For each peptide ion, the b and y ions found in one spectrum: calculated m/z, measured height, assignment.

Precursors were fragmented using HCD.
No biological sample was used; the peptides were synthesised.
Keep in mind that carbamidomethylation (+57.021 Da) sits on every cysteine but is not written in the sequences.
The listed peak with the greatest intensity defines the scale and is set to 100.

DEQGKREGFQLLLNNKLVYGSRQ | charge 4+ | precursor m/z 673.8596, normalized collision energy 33
m/z:147.076; relInt:22.7; ann:y1
m/z:245.077; relInt:32.2; ann:b2
m/z:303.178; relInt:1.9; ann:y2
m/z:305.651; relInt:2.6; ann:y5²⁺
m/z:355.185; relInt:0.9; ann:y6²⁺
m/z:357.680; relInt:1.3; ann:b6²⁺
m/z:373.135; relInt:9.0; ann:b3
m/z:390.210; relInt:5.4; ann:y3
m/z:392.520; relInt:0.6; ann:b10³⁺
m/z:411.727; relInt:0.5; ann:y7²⁺
m/z:422.201; relInt:2.2; ann:b7²⁺
m/z:430.157; relInt:1.9; ann:b4
m/z:430.214; relInt:3.4; ann:b11³⁺
m/z:447.231; relInt:43.0; ann:y4
m/z:450.712; relInt:0.8; ann:b8²⁺
m/z:475.775; relInt:2.8; ann:y8²⁺
m/z:524.246; relInt:3.0; ann:b9²⁺
m/z:588.276; relInt:14.1; ann:b10²⁺
m/z:589.817; relInt:6.3; ann:y10²⁺
m/z:610.294; relInt:100.0; ann:y5
m/z:617.348; relInt:0.8; ann:y16³⁺
m/z:624.331; relInt:2.2; ann:b16³⁺
m/z:644.818; relInt:28.3; ann:b11²⁺
m/z:646.359; relInt:6.7; ann:y11²⁺
m/z:662.025; relInt:8.3; ann:b17³⁺
m/z:695.048; relInt:1.2; ann:b18³⁺
m/z:701.360; relInt:22.3; ann:b12²⁺
m/z:702.902; relInt:5.8; ann:y12²⁺
m/z:709.363; relInt:97.8; ann:y6
m/z:712.396; relInt:1.3; ann:y18³⁺
m/z:714.353; relInt:1.6; ann:b6
m/z:749.402; relInt:2.9; ann:b19³⁺
m/z:757.902; relInt:8.8; ann:b13²⁺
m/z:759.444; relInt:3.5; ann:y13²⁺
m/z:774.101; relInt:2.7; ann:y20³⁺
m/z:814.923; relInt:7.8; ann:b14²⁺
m/z:816.787; relInt:1.3; ann:y21³⁺
m/z:822.447; relInt:47.7; ann:y7
m/z:843.396; relInt:1.2; ann:b7
m/z:871.945; relInt:5.6; ann:b15²⁺
m/z:900.417; relInt:1.6; ann:b8
m/z:935.992; relInt:2.4; ann:b16²⁺
m/z:950.542; relInt:3.2; ann:y8
m/z:992.534; relInt:0.9; ann:b17²⁺
m/z:1047.485; relInt:2.0; ann:b9
m/z:1064.585; relInt:1.8; ann:y9
m/z:1175.544; relInt:1.2; ann:b10
m/z:1178.628; relInt:1.1; ann:y10

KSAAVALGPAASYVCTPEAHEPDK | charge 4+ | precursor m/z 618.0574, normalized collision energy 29
m/z:147.113; relInt:14.1; ann:y1
m/z:264.661; relInt:6.0; ann:b6²⁺
m/z:287.171; relInt:3.9; ann:b3
m/z:321.203; relInt:11.6; ann:b7²⁺
m/z:349.713; relInt:17.5; ann:b8²⁺
m/z:358.208; relInt:4.2; ann:b4
m/z:359.193; relInt:35.2; ann:y3
m/z:398.240; relInt:12.4; ann:b9²⁺
m/z:428.196; relInt:5.5; ann:y11³⁺
m/z:433.758; relInt:6.8; ann:b10²⁺
m/z:457.277; relInt:21.9; ann:b5
m/z:461.717; relInt:24.5; ann:y8²⁺
m/z:512.241; relInt:11.6; ann:y9²⁺
m/z:528.314; relInt:100.0; ann:b6
m/z:591.270; relInt:60.1; ann:y16³⁺
m/z:592.256; relInt:34.5; ann:y10²⁺
m/z:610.277; relInt:16.0; ann:y17³⁺
m/z:625.294; relInt:9.7; ann:y5
m/z:641.398; relInt:33.8; ann:b7
m/z:641.790; relInt:36.8; ann:y11²⁺
m/z:647.972; relInt:6.8; ann:y18³⁺
m/z:661.332; relInt:4.7; ann:b20³⁺
m/z:696.331; relInt:14.2; ann:y6
m/z:698.420; relInt:75.9; ann:b8
m/z:723.322; relInt:26.5; ann:y12²⁺
m/z:728.353; relInt:7.8; ann:y21³⁺
m/z:766.838; relInt:39.0; ann:y13²⁺
m/z:802.357; relInt:25.8; ann:y14²⁺
m/z:837.875; relInt:21.1; ann:y15²⁺
m/z:866.509; relInt:10.9; ann:b10
m/z:886.401; relInt:21.8; ann:y16²⁺
m/z:914.912; relInt:13.6; ann:y17²⁺
m/z:922.427; relInt:53.4; ann:y8
m/z:1023.474; relInt:17.0; ann:y9
m/z:1183.505; relInt:17.9; ann:y10
m/z:1282.573; relInt:6.6; ann:y11

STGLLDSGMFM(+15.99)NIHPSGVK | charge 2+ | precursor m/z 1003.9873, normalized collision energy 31
m/z:147.113; relInt:11.4; ann:y1
m/z:189.087; relInt:9.5; ann:b2
m/z:246.108; relInt:30.1; ann:b3
m/z:303.203; relInt:7.9; ann:y3
m/z:359.193; relInt:36.7; ann:b4
m/z:390.235; relInt:8.4; ann:y4
m/z:472.277; relInt:10.4; ann:b5
m/z:487.287; relInt:100.0; ann:y5
m/z:624.346; relInt:39.5; ann:y6
m/z:731.357; relInt:6.8; ann:b8
m/z:851.473; relInt:17.8; ann:y8
m/z:909.948; relInt:8.1; ann:y17²⁺
m/z:998.509; relInt:12.3; ann:y9
m/z:1145.577; relInt:12.5; ann:y10
m/z:1276.618; relInt:8.6; ann:y11
m/z:1333.639; relInt:10.6; ann:y12
m/z:1420.671; relInt:21.9; ann:y13
m/z:1520.687; relInt:8.0; ann:b14
m/z:1535.698; relInt:23.1; ann:y14

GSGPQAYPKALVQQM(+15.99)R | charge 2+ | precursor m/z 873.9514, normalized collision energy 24
m/z:175.119; relInt:4.0; ann:y1
m/z:427.194; relInt:2.9; ann:b5
m/z:450.213; relInt:2.4; ann:y3
m/z:498.231; relInt:12.4; ann:b6
m/z:578.271; relInt:8.1; ann:y4
m/z:660.858; relInt:4.0; ann:y11²⁺
m/z:661.294; relInt:37.1; ann:b7
m/z:677.340; relInt:7.8; ann:y5
m/z:773.414; relInt:19.2; ann:y13²⁺
m/z:790.424; relInt:7.6; ann:y6
m/z:801.925; relInt:22.5; ann:y14²⁺
m/z:845.441; relInt:3.6; ann:y15²⁺
m/z:861.461; relInt:9.1; ann:y7
m/z:957.479; relInt:5.8; ann:b10
m/z:989.556; relInt:3.3; ann:y8
m/z:1070.563; relInt:5.1; ann:b11
m/z:1086.609; relInt:100.0; ann:y9
m/z:1169.631; relInt:6.4; ann:b12
m/z:1249.672; relInt:20.6; ann:y10
m/z:1297.690; relInt:3.4; ann:b13
m/z:1320.709; relInt:5.2; ann:y11

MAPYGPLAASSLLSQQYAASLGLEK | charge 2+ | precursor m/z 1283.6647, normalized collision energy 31
m/z:147.113; relInt:6.2; ann:y1
m/z:203.085; relInt:6.8; ann:b2
m/z:276.155; relInt:9.0; ann:y2
m/z:300.138; relInt:9.2; ann:b3
m/z:389.239; relInt:6.2; ann:y3
m/z:446.261; relInt:31.6; ann:y4
m/z:520.222; relInt:13.6; ann:b5
m/z:559.345; relInt:14.3; ann:y5
m/z:646.377; relInt:30.9; ann:y6
m/z:717.414; relInt:33.8; ann:y7
m/z:730.359; relInt:12.3; ann:b7
m/z:788.451; relInt:22.7; ann:y8
m/z:801.396; relInt:23.8; ann:b8
m/z:872.433; relInt:7.9; ann:b9
m/z:951.515; relInt:25.1; ann:y9
m/z:1024.057; relInt:10.2; ann:y20²⁺
m/z:1052.568; relInt:12.4; ann:y21²⁺
m/z:1079.573; relInt:20.9; ann:y10
m/z:1182.626; relInt:100.0; ann:y23²⁺
m/z:1207.632; relInt:20.6; ann:y11
m/z:1218.145; relInt:6.3; ann:y24²⁺
m/z:1272.666; relInt:4.3; ann:b13
m/z:1294.664; relInt:60.0; ann:y12
m/z:1359.698; relInt:4.8; ann:b14
m/z:1407.748; relInt:52.7; ann:y13
m/z:1520.832; relInt:19.1; ann:y14
m/z:1607.864; relInt:27.3; ann:y15
m/z:1694.896; relInt:51.1; ann:y16
m/z:1765.933; relInt:55.7; ann:y17
m/z:1836.970; relInt:21.9; ann:y18